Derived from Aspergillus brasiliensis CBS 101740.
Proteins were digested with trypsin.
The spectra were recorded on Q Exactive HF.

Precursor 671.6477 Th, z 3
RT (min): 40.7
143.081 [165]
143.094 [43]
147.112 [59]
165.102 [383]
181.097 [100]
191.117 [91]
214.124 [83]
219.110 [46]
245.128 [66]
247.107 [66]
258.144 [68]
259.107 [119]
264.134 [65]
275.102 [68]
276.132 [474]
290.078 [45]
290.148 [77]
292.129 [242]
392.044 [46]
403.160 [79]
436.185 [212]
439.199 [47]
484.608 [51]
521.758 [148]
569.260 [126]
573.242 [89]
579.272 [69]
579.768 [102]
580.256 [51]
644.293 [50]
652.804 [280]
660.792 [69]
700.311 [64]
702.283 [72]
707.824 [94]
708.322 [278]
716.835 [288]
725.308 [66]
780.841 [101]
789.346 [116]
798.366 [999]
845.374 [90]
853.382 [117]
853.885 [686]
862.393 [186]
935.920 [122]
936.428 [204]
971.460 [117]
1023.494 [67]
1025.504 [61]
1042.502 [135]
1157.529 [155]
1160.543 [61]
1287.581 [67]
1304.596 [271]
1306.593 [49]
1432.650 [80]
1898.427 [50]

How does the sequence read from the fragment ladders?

Neutral mass 2011.921 Da (precursor m/z 671.6477, 3+).

With water plus a proton (19.018) as the starting point, the y ladder from the C-terminus reads:
y1 147.112: +128.094 = K
y3 436.185: +289.073 = tentatively C(+57.02) + E, order unknown
y4 573.242: +137.057 = H
y5 702.283: +129.041 = E
y7 971.460: +269.177 = tentatively L/I + R, order unknown
y8 1042.502: +71.042 = A
y9 1157.529: +115.027 = D
y10 1304.596: +147.067 = F
y11 1432.650: +128.054 = Q
The last y ion falls 580.28 short of MH+, which corresponds to a stretch that the mass alone does not identify

b ladder, read from the N-terminal end, beginning with a proton (1.007):
b2 143.081: +142.074 = a mass that would fit A + A
b3 290.148: +147.067 = F

Across the two ladders, b 290.148 to the complement of y 1432.650: 291.14 = tentatively Q + Y, order unknown

So far the sequence reads [142.074 Da]F[291.14 Da]QFDA[269.177 Da]EH[289.073 Da]K, with masses in place of the unread parts.

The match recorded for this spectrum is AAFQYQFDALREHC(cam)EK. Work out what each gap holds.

142.074 Da is AA, whose residues add up to 142.074.
291.14 Da is QY, whose residues add up to 291.122.
269.177 Da is LR, whose residues add up to 269.185.
289.073 Da is C(cam)E, whose residues add up to 289.073.
Total: 2011.921 Da calculated, 2011.921 Da from the precursor.

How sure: very strong, 99%
Marked peaks: 143.081 (b2); 147.112 (y1); 191.117 (internal-AF-CO); 219.110 (internal-AF); 258.144 (y2-H2O); 264.134 (internal-QY-CO); 276.132 (internal-FQ); 290.078 (internal-C(cam)E); 290.148 (b3); 292.129 (internal-QY); 436.185 (y3); 521.758 (y8^2); 573.242 (y4); 579.272 (y9^2); 644.293 (y10-NH3^2); 652.804 (y10^2); 702.283 (y5); 707.824 (y11-H2O^2); 708.322 (y11-NH3^2); 716.835 (y11^2); 789.346 (y12-H2O^2); 798.366 (y12^2); 853.382 (y13-H2O^2); 853.885 (y13-NH3^2); 862.393 (y13^2); 935.920 (y14^2); 936.428 (y14^2 13C); 971.460 (y7); 1042.502 (y8); 1157.529 (y9); 1287.581 (y10-NH3); 1304.596 (y10); 1432.650 (y11)